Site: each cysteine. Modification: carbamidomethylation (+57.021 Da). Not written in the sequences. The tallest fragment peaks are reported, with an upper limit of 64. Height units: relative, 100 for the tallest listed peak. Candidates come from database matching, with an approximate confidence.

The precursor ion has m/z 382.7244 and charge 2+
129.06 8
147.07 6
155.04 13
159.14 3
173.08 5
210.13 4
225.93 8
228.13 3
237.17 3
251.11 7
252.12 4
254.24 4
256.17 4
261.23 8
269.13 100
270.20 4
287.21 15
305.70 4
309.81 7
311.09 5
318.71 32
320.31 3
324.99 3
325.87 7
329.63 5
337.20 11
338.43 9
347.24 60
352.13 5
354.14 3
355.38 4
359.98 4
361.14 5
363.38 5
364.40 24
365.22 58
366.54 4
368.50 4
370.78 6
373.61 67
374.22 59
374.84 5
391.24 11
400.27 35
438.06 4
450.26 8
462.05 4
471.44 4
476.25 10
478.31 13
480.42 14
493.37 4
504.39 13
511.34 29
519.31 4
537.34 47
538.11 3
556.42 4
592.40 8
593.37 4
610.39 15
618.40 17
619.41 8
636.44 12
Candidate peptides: unidentified
Observed mass: 763.434 Da

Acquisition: Sample origin: Staphylococcus aureus subsp. aureus str. Newman. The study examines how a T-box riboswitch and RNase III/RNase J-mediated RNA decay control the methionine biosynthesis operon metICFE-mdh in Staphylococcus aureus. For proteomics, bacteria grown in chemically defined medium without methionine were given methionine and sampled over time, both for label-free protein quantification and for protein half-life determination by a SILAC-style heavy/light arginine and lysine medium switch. Proteolytic enzyme: trypsin. Fragmentation by CID. Fragment tolerance: 0.5 m/z.